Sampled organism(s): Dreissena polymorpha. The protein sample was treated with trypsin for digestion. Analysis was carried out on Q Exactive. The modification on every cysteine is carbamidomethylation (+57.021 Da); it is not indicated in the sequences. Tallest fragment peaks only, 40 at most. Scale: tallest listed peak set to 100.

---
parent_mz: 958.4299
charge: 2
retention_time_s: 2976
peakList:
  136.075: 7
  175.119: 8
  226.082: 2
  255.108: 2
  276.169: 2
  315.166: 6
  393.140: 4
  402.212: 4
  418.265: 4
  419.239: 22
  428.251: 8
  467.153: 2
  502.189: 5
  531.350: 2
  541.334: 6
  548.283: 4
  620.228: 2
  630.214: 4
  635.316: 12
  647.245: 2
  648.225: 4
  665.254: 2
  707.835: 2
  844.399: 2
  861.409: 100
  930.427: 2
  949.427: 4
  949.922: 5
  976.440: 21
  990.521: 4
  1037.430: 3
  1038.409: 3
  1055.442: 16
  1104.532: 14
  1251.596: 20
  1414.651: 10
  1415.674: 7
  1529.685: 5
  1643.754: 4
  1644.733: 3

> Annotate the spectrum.
136.08 (Imm-Y), 175.12 (y1), 255.11 (b3-H2O), 276.17 (int. FK), 393.14 (int. NDY), 402.21 (y3-NH3), 419.24 (y3), 502.19 (b5), 548.28 (y4), 635.32 (y5), 647.25 (b6-H2O), 648.23 (b6-NH3), 665.25 (b6), 707.84 (y11^2+), 861.41 (y7), 949.43 (precursor-H2O^2+), 949.92 (precursor-H2O^2+ M+1), 976.44 (y8), 1037.43 (b9-H2O), 1038.41 (b9-NH3), 1055.44 (b9), 1104.53 (y9), 1251.60 (y10), 1414.65 (y11), 1529.69 (y12)

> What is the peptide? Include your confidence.
GSQNDYFKDPESEPFR (prob. 0.99)

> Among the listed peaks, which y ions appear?
y1, y3, y4, y5, y7, y8, y9, y10, y11 and y12.

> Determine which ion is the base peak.
Ion: y7. m/z: 861.409. Corresponds to the last 7 residues (PESEPFR), charge 1+.